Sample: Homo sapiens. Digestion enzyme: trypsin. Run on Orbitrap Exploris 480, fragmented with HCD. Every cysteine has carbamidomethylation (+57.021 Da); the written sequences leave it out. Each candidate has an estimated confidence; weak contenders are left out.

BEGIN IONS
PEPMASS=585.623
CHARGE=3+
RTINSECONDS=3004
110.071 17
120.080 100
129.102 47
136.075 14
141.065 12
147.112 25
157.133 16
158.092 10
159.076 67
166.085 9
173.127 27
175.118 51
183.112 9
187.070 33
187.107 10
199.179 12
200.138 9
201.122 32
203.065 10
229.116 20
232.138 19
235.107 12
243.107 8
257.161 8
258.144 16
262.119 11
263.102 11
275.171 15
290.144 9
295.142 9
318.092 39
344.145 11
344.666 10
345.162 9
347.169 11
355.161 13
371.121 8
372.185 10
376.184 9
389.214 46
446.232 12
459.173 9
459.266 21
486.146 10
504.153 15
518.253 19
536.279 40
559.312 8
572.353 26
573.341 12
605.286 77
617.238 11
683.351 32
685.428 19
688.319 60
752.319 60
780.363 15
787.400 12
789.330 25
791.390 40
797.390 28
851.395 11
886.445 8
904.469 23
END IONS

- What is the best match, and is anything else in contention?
  AKDFLTDLVM(+15.99)SEVDR (prob. 99%)

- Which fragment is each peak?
  immonium F at 120.080, y5 at 605.286, y6 at 752.319, y6-CH4SO at 688.319, y1 at 175.118, y3 at 389.214, b7 at 791.390, b8 at 904.469, y4 at 518.253, y7 at 851.395, EVD internal at 344.145, y1-NH3 at 158.092, y3-NH3 at 372.185, b2 at 200.138, DFL internal at 376.184, y2 at 290.144, b2-NH3 at 183.112
Looks chimeric with: DASDDLDDLNFFNQK/3 at m/z 586.26, with y1 at 147.112, b2 at 187.070, y2 at 275.171, b5 at 504.153, y4 at 536.279, b6 at 617.238, y5 at 683.351, y6 at 797.390